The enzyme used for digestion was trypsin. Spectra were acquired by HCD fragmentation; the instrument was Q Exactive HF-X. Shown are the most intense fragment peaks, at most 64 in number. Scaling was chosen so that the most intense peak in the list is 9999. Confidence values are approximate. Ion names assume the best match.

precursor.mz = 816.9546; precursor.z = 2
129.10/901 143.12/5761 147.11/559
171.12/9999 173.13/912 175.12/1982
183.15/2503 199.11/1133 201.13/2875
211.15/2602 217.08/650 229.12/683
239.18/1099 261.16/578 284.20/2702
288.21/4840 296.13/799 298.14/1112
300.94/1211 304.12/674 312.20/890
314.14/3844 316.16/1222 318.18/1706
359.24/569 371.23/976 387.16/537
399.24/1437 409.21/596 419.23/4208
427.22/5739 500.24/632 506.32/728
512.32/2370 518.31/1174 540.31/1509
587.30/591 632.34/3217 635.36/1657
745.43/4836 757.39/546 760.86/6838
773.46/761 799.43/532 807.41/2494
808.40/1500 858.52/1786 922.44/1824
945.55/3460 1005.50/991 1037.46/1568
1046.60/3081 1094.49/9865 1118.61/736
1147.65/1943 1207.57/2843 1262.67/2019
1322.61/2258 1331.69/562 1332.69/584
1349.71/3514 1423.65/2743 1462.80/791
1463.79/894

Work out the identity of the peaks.
y1 +K: 147.11
y2 +N: 261.16
y3 +G: 318.18
y4 +T: 419.23
y6 +NV: 632.34
y7 +L: 745.43
y8 +I: 858.52
y9 +S: 945.55
y10 +T: 1046.60
y11 +T: 1147.65
y12 +D: 1262.67
y13 +S: 1349.71
y14 +L: 1462.80
b2 +AV: 171.12
b3 +L: 284.20
b4 +S: 371.23
y1-H2O: 129.10
y13-H2O: 1331.69
y13-NH3: 1332.69
b8-H2O: 757.39
a2: 143.12
int LSD-H2O: 298.14
int SDT: 304.12
int LSD: 316.16

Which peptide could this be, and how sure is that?
AVLSDTTSILNVTGNK (99%)
Another precursor seems to contribute: LPTDIGDDGDEFALR/2 at m/z 817.40, with y1 175.12, b2 211.15, y2 288.21, b3 312.20, y3 359.24, b4 427.22, y4 506.32, b5 540.31, y5 635.36, y7 807.41, y8 922.44, y9 1037.46, y10 1094.49, y11 1207.57, y12 1322.61, y13 1423.65